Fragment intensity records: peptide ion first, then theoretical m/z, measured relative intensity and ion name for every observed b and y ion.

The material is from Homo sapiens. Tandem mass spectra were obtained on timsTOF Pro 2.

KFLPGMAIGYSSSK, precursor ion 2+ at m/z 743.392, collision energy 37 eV
mz 389.255 abund 5063 <b3>
mz 408.209 abund 5679 <y4>
mz 628.294 abund 4075 <y6>
mz 745.407 abund 4260 <b7>
mz 812.415 abund 5249 <y8>
mz 858.491 abund 5928 <b8>
mz 943.455 abund 5000 <y9>
mz 1000.477 abund 2593 <y10>
mz 1097.530 abund 617 <y11>
mz 1165.607 abund 2964 <b11>
mz 1210.614 abund 4136 <y12>
mz 1339.672 abund 10000 <b13>
mz 1357.682 abund 3643 <y13>

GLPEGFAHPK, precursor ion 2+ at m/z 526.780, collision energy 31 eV
mz 244.166 abund 3674 <y2>
mz 268.166 abund 2449 <b3>
mz 381.224 abund 5537 <y3>
mz 452.262 abund 5015 <y4>
mz 454.230 abund 3645 <b5>
mz 599.330 abund 3062 <y5>
mz 601.298 abund 8457 <b6>
mz 656.352 abund 8047 <y6>
mz 785.394 abund 10000 <y7>
mz 882.447 abund 4170 <y8>

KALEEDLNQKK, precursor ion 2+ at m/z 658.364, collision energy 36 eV
mz 571.309 abund 6328 <b5>
mz 799.420 abund 10000 <b7>
mz 913.463 abund 3853 <b8>
mz 1003.505 abund 7246 <y8>
mz 1116.589 abund 7612 <y9>

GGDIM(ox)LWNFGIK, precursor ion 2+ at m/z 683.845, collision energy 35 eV
mz 317.218 abund 5840 <y3>
mz 464.287 abund 3406 <y4>
mz 578.330 abund 5894 <y5>
mz 603.281 abund 4216 <b6>
mz 764.409 abund 10000 <y6>
mz 877.493 abund 9082 <y7>
mz 1024.528 abund 1243 <y8>
mz 1050.471 abund 5840 <b9>

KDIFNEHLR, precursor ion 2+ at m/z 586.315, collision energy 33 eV
mz 425.262 abund 9409 <y3>
mz 668.347 abund 6187 <y5>
mz 884.426 abund 10000 <b7>
mz 928.500 abund 4080 <y7>
mz 1043.527 abund 5923 <y8>

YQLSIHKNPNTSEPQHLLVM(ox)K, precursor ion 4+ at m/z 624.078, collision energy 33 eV
mz 292.129 abund 4893 <b2>
mz 378.725 abund 2128 <y6 2+>
mz 405.213 abund 4043 <b3>
mz 491.281 abund 6807 <y8 2+>
mz 506.301 abund 2128 <y4>
mz 619.385 abund 8296 <y5>
mz 755.390 abund 8296 <y13 2+>
mz 756.444 abund 10000 <y6>
mz 756.876 abund 8296 <b13 2+>
mz 805.402 abund 4202 <b14 2+>
mz 870.483 abund 3564 <b7>
mz 981.555 abund 6650 <y8>
mz 984.526 abund 6226 <b8>

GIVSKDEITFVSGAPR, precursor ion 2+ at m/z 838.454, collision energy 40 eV
mz 270.181 abund 5298 <b3>
mz 272.172 abund 6558 <y2>
mz 400.230 abund 7349 <y4>
mz 485.308 abund 8213 <b5>
mz 487.262 abund 3445 <y5>
mz 586.331 abund 5562 <y6>
mz 600.335 abund 8940 <b6>
mz 729.378 abund 5762 <b7>
mz 733.399 abund 5894 <y7>
mz 834.447 abund 6621 <y8>
mz 842.462 abund 10000 <b8>
mz 943.509 abund 5298 <b9>
mz 947.531 abund 6821 <y9>
mz 1076.573 abund 3906 <y10>
mz 1090.578 abund 9336 <b10>
mz 1191.600 abund 5229 <y11>
mz 1319.695 abund 4966 <y12>
mz 1406.727 abund 6489 <y13>

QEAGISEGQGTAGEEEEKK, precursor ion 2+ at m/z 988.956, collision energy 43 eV
mz 386.167 abund 8965 <b4>
mz 499.251 abund 4827 <b5>
mz 533.293 abund 10000 <y4>
mz 715.326 abund 4622 <b7>
mz 1020.484 abund 6484 <y9>
mz 1262.586 abund 7310 <y12>
mz 1478.661 abund 4207 <y14>